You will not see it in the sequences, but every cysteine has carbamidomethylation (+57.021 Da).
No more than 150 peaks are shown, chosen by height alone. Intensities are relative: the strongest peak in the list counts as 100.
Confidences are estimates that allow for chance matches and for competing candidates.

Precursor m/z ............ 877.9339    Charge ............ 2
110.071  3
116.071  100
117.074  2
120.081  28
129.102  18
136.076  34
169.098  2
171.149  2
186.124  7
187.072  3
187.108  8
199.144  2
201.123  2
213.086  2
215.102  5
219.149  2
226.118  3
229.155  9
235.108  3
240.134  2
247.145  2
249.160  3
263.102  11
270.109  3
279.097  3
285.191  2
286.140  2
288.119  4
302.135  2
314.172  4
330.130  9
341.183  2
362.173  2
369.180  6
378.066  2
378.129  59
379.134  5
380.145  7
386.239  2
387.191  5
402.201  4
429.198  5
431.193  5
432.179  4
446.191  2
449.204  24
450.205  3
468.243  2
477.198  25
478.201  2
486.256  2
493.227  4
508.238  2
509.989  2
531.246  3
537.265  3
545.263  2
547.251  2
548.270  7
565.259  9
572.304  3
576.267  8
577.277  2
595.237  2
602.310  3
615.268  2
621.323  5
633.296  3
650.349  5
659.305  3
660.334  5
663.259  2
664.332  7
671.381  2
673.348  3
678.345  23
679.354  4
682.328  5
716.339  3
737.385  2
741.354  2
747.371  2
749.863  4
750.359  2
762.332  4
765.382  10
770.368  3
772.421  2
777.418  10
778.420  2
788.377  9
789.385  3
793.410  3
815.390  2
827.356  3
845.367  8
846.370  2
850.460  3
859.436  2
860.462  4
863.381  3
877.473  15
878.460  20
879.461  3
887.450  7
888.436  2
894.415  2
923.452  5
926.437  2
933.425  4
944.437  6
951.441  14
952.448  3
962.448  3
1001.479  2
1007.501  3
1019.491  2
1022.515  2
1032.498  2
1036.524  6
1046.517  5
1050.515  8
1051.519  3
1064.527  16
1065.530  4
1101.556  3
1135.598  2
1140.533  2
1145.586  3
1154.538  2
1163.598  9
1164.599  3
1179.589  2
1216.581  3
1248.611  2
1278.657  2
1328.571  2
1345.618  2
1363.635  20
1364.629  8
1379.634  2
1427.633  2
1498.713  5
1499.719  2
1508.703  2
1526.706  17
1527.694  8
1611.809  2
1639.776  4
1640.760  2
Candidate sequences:
#1 FDDVVGETVGKTDYIP | 99%
Calculated monoisotopic mass: 1753.8410 Da | Precursor mass error: +6.9 ppm | Matched intensity: 56% | Bond coverage: 11 of 15 | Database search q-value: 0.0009 | Precursor neutral mass: 1753.853 Da
Peak annotations: 116.071: y1, 117.074: y1 isotope, 120.081: imm(F), 136.076: imm(Y), 171.149: int VV-CO, 186.124: int GK, 187.072: int GE, 187.108: int DV-CO, 199.144: int VV, 201.123: int TV, 215.102: int DV, 229.155: y2, 235.108: a2, 263.102: b2, 270.109: int GET-H2O, 279.097: int DY, 285.191: int VGK, 286.140: int VGE, 288.119: int GET, 314.172: int DVV, 330.130: int DDV, 378.129: b3, 379.134: b3 isotope, 380.145: int TDY, 386.239: int TVGK, 387.191: int VGET, 402.201: int GKTD, 429.198: int DDVV, 449.204: a4, 450.205: a4 isotope, 477.198: b4, 478.201: b4 isotope, 493.227: int TDYI, 508.238: int KTDY, 548.270: a5, 576.267: b5, 682.328: b13^2, 762.332: b7, 793.410: y7, 845.367: b8-H2O, 846.370: b8-H2O isotope, 863.381: b8, 944.437: b9-H2O, 962.448: b9, 1179.589: y11, 1248.611: b12, 1278.657: y12, 1345.618: b13-H2O, 1363.635: b13, 1364.629: b13 isotope, 1498.713: a14, 1499.719: a14 isotope, 1508.703: b14-H2O, 1526.706: b14, 1639.776: b15

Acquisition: Sampled organism(s): Homo sapiens. The study asks how the H3K27M histone mutation shapes HLA class I peptide presentation in paediatric diffuse midline glioma. Patient-derived H3K27M-mutant cell lines and isogenic lines with the mutant allele knocked out were profiled by immunopeptidomics, basal and after IFN-gamma stimulation. This subset holds the untreated BT245 parental and knockout samples, each as two acetonitrile fraction pools. Cell pellets lysed in CHAPS buffer; HLA-I complexes immunoprecipitated with W6/32 on magnetic protein A beads; acid elution, C18 cleanup, stepwise acetonitrile fractions pooled into three pools; nanoLC C18 90-min gradient, Orbitrap Exploris 480 DDA, HCD. Conditions of this sample: strain: BT245; material: cells; genotype: H3K27M knockout (mutant H3F3A allele disrupted); health: diffuse midline glioma, H3K27-altered; treatment: untreated; medium: tumour stem medium; extract: HLA class I immunoprecipitation (W6/32). Protease: none. For these measurements the instrument was Orbitrap Exploris 480 and fragmentation was done by HCD.